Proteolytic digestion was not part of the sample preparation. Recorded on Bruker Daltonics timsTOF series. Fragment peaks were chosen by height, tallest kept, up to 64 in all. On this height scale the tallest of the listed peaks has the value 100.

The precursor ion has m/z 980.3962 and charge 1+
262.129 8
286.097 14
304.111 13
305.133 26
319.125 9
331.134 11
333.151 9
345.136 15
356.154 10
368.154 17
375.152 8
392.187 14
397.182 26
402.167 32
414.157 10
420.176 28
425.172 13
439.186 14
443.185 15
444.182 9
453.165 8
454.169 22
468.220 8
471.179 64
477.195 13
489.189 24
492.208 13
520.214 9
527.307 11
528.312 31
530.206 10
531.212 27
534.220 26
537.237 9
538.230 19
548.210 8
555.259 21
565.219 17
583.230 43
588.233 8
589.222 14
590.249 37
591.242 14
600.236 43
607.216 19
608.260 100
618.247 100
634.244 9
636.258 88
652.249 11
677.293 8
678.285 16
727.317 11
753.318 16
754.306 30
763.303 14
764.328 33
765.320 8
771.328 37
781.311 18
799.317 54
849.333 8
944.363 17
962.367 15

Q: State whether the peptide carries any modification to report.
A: None to report.

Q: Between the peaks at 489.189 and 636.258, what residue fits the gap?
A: The gap equals 147.069 and corresponds to phenylalanine (F), which has a residue mass of 147.068.

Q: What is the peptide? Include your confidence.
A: SESAGGFYY
Reliability: very high, 99%

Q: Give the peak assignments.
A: [(608.260, "a7"), (618.247, "b7-H2O"), (636.258, "b7"), (471.179, "b6-H2O"), (799.317, "b8"), (771.328, "a8"), (764.328, "y7"), (531.212, "y4-H2O"), (489.189, "b6"), (781.311, "b8-H2O"), (368.154, "int. GFY"), (962.367, "parent-H2O"), (345.136, "y2"), (492.208, "y3"), (304.111, "b3"), (425.172, "int. GGFY"), (414.157, "b5-H2O"), (333.151, "int. AGGF"), (677.293, "y6"), (765.320, "y7 isotope"), (375.152, "b4")]

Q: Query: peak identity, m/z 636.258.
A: For m/z 636.258, the assignment is b7: the first 7 residues (SESAGGF), charge 1+.

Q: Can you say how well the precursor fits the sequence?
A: Theoretical m/z = 980.3996, thus error = -3.5 ppm.

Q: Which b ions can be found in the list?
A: b3, b4, b6, b7 and b8.